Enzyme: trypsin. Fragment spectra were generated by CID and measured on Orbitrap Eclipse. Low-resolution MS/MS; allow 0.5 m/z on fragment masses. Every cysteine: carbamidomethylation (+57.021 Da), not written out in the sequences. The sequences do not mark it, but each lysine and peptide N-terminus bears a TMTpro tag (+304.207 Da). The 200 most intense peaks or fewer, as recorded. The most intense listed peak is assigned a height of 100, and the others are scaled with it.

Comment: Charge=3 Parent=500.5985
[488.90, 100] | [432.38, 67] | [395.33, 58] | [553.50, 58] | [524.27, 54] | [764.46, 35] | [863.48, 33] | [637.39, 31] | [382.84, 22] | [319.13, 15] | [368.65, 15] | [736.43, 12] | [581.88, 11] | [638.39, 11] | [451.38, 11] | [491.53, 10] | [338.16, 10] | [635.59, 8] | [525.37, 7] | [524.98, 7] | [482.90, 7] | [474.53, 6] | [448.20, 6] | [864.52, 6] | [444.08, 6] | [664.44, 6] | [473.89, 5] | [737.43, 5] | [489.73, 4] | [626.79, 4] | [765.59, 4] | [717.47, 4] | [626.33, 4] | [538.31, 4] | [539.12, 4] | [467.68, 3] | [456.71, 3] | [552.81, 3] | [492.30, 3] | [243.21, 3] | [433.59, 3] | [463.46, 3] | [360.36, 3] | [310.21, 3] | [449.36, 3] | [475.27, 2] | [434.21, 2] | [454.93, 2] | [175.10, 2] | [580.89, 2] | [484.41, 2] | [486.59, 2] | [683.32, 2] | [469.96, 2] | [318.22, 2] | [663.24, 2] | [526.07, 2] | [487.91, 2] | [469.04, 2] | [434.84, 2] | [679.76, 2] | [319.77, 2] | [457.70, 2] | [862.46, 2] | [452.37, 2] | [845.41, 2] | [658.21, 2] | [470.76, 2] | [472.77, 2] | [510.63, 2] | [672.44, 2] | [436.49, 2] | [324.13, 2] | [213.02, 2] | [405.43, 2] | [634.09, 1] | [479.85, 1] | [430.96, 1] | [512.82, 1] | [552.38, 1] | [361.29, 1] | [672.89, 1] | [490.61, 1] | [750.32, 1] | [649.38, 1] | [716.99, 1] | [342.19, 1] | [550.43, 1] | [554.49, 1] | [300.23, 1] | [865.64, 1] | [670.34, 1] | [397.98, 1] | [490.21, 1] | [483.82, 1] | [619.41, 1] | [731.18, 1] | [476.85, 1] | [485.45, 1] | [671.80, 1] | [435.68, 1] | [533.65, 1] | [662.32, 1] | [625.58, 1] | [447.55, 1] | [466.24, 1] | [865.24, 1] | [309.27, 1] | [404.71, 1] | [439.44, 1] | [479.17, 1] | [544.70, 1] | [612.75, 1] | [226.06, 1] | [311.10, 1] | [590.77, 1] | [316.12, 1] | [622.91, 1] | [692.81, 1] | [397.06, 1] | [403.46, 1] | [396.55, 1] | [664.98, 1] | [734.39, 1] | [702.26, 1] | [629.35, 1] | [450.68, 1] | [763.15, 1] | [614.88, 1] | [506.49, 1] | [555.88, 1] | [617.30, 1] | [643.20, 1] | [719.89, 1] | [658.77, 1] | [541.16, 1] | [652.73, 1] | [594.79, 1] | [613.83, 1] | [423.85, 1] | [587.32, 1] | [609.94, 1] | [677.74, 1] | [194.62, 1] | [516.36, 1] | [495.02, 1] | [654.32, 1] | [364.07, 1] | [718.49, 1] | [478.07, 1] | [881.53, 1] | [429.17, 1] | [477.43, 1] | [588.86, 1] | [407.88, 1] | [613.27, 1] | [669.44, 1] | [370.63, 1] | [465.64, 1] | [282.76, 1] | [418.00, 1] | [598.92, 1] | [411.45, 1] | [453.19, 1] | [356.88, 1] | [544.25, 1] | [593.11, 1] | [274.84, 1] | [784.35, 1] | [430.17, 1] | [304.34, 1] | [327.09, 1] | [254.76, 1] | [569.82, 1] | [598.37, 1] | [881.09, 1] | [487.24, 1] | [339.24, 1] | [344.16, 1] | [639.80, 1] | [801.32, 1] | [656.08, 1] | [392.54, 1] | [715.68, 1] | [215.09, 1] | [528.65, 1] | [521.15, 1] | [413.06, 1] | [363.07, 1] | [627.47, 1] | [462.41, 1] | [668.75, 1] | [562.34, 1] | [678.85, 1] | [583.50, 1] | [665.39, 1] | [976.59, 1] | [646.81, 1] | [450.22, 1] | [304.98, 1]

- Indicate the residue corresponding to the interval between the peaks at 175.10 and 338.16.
  Delta = 163.06; match: tyrosine (Y) (residue mass 163.06).

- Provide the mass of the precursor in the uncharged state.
  Multiplying (m/z − 1.00728) by 3 gives a neutral mass of 1498.774 Da.

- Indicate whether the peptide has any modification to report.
  No, none.

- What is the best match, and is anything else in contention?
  {"GSWEVIEGYR": "99%"}

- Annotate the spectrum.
  y1 (175.10); y5^2 (319.13); y2 (338.16); y6^2 (368.65); b4^2 (382.84); y3 (395.33); b5^2 (432.38); b6^2 (488.90); y4 (524.27); b7^2 (553.50); b8^2 (581.88); y5 (637.39); y5+i (638.39); y6 (736.43); y6+i (737.43); b4 (764.46); b4+i (765.59); b5 (863.48); b5+i (864.52)